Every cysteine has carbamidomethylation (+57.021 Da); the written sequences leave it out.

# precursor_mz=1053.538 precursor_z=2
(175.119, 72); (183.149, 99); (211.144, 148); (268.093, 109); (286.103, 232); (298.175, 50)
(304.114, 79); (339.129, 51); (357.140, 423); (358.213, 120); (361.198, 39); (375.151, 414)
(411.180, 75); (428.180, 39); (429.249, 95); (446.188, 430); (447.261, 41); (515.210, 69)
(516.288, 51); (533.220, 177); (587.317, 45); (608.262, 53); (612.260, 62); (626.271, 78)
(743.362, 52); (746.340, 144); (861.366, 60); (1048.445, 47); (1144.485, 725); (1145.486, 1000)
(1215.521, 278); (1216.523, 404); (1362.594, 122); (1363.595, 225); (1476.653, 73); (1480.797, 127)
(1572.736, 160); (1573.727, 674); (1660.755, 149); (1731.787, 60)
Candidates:
  LCHSQPYTFDINLSVALK - 0.60
  anything else - 0.40
Annotation:
| m/z | ion |
|---|---|
| 1480.797 | y13 |
| 626.271 | b5 |
| 411.180 | b3 |
| 1476.653 | b12 |
| 608.262 | b5-H2O |

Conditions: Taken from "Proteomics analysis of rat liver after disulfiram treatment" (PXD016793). Source species: Rattus norvegicus. The sample: strain: Sprague-Dawley; material: liver; treatment: none (standard diet alone); dose: 0 mg/kg body weight; medium: standard diet; time: 12 weeks. Enzyme used for proteolysis: trypsin. For these measurements the instrument was Q Exactive and fragmentation was done by HCD.